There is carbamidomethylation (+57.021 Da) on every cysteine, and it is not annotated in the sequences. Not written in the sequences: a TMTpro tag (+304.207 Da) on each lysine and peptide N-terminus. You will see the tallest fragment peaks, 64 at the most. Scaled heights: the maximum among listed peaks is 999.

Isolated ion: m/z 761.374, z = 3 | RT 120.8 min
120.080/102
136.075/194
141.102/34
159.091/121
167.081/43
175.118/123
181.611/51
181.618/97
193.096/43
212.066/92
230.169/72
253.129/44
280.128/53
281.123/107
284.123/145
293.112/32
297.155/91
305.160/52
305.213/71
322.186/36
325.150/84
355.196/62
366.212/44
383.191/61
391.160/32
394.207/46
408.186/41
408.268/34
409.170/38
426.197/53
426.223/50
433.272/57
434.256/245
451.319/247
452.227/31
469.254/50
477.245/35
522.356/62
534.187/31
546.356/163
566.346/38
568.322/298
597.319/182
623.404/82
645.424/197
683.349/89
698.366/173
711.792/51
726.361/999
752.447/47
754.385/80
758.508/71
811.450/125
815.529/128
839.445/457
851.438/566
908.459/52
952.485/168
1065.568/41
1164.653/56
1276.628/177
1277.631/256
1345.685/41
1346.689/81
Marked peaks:
- 726.361: b3
- 851.438: y7
- 839.445: b4
- 568.322: y4
- 434.256: b1
- 136.075: imm(Y)
- 597.319: b2
- 698.366: a3
- 952.485: y8
- 284.123: int PAD
- 811.450: a4
- 175.118: y1
- 120.080: imm(F)
- 683.349: y5
- 754.385: y6
- 305.213: tag ion
- 383.191: int PADV
- 305.160: y2-NH3
- 469.254: y3
- 426.223: y7++
- 1345.685: y12-H3PO4
- 1065.568: y9
- 322.186: y2
- 293.112: int YE
- 452.227: y3-NH3
Peptide call: EYEIPS[Phospho]NLTPADVFFR, 0.99
Calculated monoisotopic mass: 2281.0993 Da
Cleavages seen: 13 of 15
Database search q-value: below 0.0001
Observed mass: 2281.100 Da
Order not shown by the fragments: P5-N7

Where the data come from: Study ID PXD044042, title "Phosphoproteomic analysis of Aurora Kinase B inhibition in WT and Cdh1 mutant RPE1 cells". The sample was obtained from Homo sapiens. The digestion used trypsin. Data were collected with HCD fragmentation on Orbitrap Eclipse.